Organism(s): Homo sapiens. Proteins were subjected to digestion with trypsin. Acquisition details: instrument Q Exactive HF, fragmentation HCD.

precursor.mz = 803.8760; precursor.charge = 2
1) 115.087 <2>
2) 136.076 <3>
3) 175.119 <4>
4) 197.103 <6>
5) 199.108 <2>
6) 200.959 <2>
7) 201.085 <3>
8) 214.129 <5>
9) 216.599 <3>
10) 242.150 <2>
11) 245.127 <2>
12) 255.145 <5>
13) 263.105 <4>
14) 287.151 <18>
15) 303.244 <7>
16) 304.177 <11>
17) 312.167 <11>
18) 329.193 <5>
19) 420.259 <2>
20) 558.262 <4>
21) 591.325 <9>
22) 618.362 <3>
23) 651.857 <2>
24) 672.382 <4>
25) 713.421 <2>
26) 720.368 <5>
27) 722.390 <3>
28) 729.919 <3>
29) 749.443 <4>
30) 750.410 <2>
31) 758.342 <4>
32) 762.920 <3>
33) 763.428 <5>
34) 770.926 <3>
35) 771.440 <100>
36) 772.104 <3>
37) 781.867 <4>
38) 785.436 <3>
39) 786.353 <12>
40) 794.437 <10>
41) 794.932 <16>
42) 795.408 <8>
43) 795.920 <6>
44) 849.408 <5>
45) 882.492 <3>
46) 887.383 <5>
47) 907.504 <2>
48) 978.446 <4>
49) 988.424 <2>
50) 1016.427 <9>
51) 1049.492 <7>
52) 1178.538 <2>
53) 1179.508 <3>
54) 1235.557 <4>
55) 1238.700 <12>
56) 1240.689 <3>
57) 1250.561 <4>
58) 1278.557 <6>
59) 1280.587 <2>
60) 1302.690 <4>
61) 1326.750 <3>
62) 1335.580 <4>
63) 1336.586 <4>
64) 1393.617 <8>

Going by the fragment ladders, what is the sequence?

The precursor has m/z 803.8760 and charge 2+, which gives a neutral mass of 1605.737 Da.

y series, C-terminal end first, starting from the mass of water plus a proton (19.018):
y1 175.119: +156.101 = R
y3 329.193: +154.074 = perhaps G + P (order unknown)
y5 591.325: +262.132 = perhaps V + Y (order unknown)
y6 720.368: +129.043 = E
y7 849.408: +129.040 = E
y8 978.446: +129.038 = E
y9 1049.492: +71.046 = A
y10 1178.538: +129.046 = E
y11 1235.557: +57.019 = G
y12 1336.586: +101.029 = T
y13 1393.617: +57.031 = G
Last y ion to whole peptide (MH+): 213.13 = perhaps G + R, or N + V (order unknown)

We read the b series from the N-terminus, starting from a proton (1.007):
b2 214.129: +213.122 = perhaps G + R, or N + V (order unknown)
b(n) 558.262: +344.133 = unidentified residues
b(n) 758.342: +200.080 = perhaps A + E, or C + P (order unknown)
b(n) 887.383: +129.041 = E
b(n) 1016.427: +129.044 = E
b(n) 1278.557: +262.130 = perhaps V + Y (order unknown)
b(n) 1335.580: +57.023 = G
Whole peptide (MH+, less water) minus the last b ion: 253.15 = perhaps P + R (order unknown)

Between the cleavages of b 1335.580 and y 175.119, by the precursor mass: 97.05 = P

Combined: (213.122 Da)GTGEAEEE(262.130 Da)GPR. These steps give only the mass of each gap.

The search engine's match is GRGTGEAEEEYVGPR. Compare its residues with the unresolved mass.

213.122: GR, 213.123 by calculation
262.130: YV, 262.132 by calculation
Calculated mass 1605.738 Da; observed 1605.737 Da.

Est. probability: 99%
Annotated peaks: 136.076 (Imm-Y), 175.119 (y(1)), 197.103 (b(2)-NH3), 214.129 (b(2)), 255.145 (y(2)-NH3), 312.167 (y(3)-NH3), 329.193 (y(3)), 558.262 (b(6)), 591.325 (y(5)), 720.368 (y(6)), 758.342 (b(8)), 849.408 (y(7)), 887.383 (b(9)), 978.446 (y(8)), 1016.427 (b(10)), 1049.492 (y(9)), 1178.538 (y(10)), 1235.557 (y(11)), 1250.561 (a(12)), 1278.557 (b(12)), 1335.580 (b(13)), 1336.586 (y(12)), 1393.617 (y(13))